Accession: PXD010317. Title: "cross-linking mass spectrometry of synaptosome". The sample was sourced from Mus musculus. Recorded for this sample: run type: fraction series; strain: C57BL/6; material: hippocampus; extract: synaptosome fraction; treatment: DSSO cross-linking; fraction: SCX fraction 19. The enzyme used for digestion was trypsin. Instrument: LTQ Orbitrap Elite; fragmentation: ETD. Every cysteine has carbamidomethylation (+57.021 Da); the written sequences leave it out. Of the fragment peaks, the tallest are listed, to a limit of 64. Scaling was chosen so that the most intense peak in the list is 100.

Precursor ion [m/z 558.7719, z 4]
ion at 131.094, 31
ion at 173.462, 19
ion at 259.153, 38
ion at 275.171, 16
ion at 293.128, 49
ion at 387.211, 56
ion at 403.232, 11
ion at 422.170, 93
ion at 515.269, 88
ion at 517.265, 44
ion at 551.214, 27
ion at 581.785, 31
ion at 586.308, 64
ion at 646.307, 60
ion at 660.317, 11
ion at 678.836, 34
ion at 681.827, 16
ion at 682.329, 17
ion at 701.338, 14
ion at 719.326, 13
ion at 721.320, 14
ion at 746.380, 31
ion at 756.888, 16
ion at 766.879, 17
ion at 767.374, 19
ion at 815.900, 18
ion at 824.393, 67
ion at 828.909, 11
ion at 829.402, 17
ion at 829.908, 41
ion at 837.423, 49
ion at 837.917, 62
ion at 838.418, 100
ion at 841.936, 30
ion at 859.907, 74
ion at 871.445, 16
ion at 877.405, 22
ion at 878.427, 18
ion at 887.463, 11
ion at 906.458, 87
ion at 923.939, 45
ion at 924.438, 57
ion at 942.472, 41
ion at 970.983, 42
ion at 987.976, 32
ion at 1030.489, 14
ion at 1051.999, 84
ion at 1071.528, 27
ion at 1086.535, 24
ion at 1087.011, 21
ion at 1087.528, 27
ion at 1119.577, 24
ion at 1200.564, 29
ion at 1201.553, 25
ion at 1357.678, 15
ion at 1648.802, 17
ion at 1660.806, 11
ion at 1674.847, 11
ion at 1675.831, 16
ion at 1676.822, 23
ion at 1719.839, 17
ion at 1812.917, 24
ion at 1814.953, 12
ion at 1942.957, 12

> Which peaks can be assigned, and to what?
422.170 = c3, 515.269 = z4, 906.458 = z16++, 1051.999 = c18++, 859.907 = c15++, 824.393 = c14++, 586.308 = z5, 646.307 = c10++, 924.438 = c16++ 13C, 387.211 = z3, 293.128 = c2, 923.939 = c16++, 517.265 = c8++, 970.983 = z17++, 942.472 = z9, 259.153 = z2, 678.836 = z12++, 987.976 = c17++, 131.094 = z1, 581.785 = c9++, 841.936 = z15++, 1200.564 = z11, 551.214 = c4, 1071.528 = z10, 1812.917 = z16+H, 767.374 = c13++ 13C, 766.879 = c13++, 682.329 = c11++ 13C, 681.827 = c11++, 756.888 = z13++, 275.171 = y2, 871.445 = z8, 1357.678 = z12+H, 701.338 = z6, 721.320 = c6, 403.232 = y3, 887.463 = y8

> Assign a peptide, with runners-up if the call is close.
M[+15.9949]QEEVARREEAAVDAQQQK (secure)

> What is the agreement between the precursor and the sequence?
The calculated m/z comes out at 558.7723, for an error of -0.7 ppm.